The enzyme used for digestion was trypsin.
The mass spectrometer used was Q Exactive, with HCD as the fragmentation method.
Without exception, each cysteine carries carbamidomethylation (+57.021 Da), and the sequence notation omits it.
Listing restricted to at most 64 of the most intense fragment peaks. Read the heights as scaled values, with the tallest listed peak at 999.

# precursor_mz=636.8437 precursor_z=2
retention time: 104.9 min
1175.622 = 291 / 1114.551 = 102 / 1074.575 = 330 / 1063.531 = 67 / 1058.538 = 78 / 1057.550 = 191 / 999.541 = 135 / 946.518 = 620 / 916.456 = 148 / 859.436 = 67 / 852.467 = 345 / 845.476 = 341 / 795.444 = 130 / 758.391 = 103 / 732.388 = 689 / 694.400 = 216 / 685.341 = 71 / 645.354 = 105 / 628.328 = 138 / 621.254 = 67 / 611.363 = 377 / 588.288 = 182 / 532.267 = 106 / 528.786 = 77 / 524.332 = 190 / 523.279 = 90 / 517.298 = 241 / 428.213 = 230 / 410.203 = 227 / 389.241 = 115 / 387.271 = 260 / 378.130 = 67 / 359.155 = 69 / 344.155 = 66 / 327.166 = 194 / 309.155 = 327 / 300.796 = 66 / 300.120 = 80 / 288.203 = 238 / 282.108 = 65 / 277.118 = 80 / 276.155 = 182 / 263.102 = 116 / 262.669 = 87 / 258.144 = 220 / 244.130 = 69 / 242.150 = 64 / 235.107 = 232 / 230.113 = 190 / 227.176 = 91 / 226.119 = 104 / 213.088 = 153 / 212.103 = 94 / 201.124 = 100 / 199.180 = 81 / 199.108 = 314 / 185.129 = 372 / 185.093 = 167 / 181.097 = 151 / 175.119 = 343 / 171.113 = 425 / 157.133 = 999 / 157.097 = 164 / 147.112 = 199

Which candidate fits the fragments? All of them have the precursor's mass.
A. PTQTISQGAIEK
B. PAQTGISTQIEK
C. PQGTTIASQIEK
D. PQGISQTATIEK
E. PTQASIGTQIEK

(A)

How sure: 99%
Identified fragments:
| m/z | ion |
|---|---|
| 147.112 | y(1)+ |
| 157.133 | int. AI-CO |
| 171.113 | a(2)+ |
| 181.097 | b(2)-H2O+ |
| 185.129 | int. AI |
| 199.108 | b(2)+ |
| 201.124 | int. IS |
| 212.103 | int. TQ-H2O |
| 230.113 | int. TQ |
| 242.150 | int. GAI |
| 258.144 | y(2)-H2O+ |
| 276.155 | y(2)+ |
| 309.155 | b(3)-H2O+ |
| 327.166 | b(3)+ |
| 344.155 | int. SQGA |
| 389.241 | y(3)+ |
| 410.203 | b(4)-H2O+ |
| 428.213 | b(4)+ |
| 517.298 | y(5)+ |
| 528.786 | y(10)-H2O++ |
| 628.328 | b(6)+ |
| 645.354 | y(6)+ |
| 732.388 | y(7)+ |
| 845.476 | y(8)+ |
| 946.518 | y(9)+ |
| 1057.550 | y(10)-NH3+ |
| 1074.575 | y(10)+ |
| 1175.622 | y(11)+ |